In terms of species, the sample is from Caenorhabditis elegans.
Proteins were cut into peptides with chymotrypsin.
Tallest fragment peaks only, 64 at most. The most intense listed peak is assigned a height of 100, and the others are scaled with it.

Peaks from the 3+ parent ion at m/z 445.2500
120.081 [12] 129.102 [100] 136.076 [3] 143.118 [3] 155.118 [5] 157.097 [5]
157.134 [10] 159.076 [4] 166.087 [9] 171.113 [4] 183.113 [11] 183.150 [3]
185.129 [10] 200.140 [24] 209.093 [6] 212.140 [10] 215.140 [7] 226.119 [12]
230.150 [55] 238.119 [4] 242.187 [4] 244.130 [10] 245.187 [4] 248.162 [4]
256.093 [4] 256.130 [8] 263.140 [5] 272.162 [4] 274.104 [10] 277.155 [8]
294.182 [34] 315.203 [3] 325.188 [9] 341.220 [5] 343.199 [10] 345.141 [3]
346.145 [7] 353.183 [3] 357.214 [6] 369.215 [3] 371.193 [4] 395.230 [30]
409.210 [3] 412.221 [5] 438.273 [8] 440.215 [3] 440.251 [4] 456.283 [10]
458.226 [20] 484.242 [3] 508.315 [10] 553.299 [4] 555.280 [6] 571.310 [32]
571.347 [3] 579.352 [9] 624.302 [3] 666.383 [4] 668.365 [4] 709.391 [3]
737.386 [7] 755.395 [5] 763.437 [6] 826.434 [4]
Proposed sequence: LDKVDPSAITKF
Posterior probability: 99%
Could also be: none in contention
Mods: none; Theoretical neutral mass: 1332.7289 Da; Error: -0.6 ppm; Matched intensity: 40%; Backbone bonds with an ion: 10 of 11; Protein match: ATP synthase subunit alpha, mitochondrial (atp-1, Q9XXK1); Taxon: Caenorhabditis elegans
Peaks accounted for: y2 at 294.182, b5 at 571.310, y3 at 395.230, DKVD internal at 458.226, F immonium at 120.081, DKV internal at 343.199, b4 at 456.283, y4 at 508.315, y1 at 166.087, y5 at 579.352, PSA internal at 256.130, y2-NH3 at 277.155, b4-H2O at 438.273, b7-H2O at 737.386, b3 at 357.214, y7 at 763.437, b7 at 755.395, b8 at 826.434, b5-H2O at 553.299, y6 at 666.383, PSA-H2O internal at 238.119, KVDP internal at 440.251, SAI internal at 272.162, b6 at 668.365, y10^3 at 369.215